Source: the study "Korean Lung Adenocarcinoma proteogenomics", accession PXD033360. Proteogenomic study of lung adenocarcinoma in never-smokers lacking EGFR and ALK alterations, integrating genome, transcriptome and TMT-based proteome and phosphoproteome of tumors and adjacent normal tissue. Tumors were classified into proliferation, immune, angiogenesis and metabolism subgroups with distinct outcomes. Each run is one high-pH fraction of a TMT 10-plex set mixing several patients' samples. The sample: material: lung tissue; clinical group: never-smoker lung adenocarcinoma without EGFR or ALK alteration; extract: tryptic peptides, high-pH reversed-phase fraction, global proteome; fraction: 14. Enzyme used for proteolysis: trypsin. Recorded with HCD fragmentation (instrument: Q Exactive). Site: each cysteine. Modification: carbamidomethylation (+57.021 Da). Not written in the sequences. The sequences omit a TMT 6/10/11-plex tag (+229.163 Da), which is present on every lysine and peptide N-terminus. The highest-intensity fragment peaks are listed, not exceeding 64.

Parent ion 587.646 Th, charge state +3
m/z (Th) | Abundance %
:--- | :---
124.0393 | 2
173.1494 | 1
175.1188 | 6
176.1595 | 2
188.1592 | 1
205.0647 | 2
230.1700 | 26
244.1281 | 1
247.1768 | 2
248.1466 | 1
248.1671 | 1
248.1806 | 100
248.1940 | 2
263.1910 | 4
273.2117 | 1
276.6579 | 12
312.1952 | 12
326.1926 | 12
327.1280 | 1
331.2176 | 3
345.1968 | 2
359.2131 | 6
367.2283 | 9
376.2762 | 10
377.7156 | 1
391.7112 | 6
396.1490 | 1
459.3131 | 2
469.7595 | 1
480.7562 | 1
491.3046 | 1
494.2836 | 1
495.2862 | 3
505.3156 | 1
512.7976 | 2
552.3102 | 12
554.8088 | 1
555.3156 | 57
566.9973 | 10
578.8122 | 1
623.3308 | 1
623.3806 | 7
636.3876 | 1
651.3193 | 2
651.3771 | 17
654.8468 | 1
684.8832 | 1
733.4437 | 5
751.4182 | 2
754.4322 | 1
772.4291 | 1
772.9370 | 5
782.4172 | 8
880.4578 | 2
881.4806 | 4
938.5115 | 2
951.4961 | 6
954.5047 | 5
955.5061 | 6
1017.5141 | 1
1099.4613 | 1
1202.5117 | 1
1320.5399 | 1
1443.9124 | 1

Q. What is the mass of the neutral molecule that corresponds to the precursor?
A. In daltons, 1759.916, from (m/z − 1.00728) × 3.

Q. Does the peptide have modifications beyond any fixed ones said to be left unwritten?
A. Yes. Modification entry: oxidation on M8.

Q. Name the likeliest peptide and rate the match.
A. HQGVMVGM(+15.99)GQKD
Est. probability: 99%

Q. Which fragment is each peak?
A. 230.1700 tag ion, 651.3771 b4+, 326.1926 b4++, 276.6579 b3++, 552.3102 b3+, 367.2283 b1+, 782.4172 b5+, 623.3806 a4+, 391.7112 b5++, 881.4806 b6+, 495.2862 b2+, 938.5115 b7+, 248.1466 b2++, 491.3046 y2+, 469.7595 b7++

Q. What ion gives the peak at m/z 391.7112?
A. The ion b5++ gives the peak at m/z 391.7112; it corresponds to the first 5 residues (HQGVM), charge 2+.

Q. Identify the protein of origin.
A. Actin, cytoplasmic 2 (ACTG1, P63261), residues 40 to 51; it is shared, with other genes numbering 6.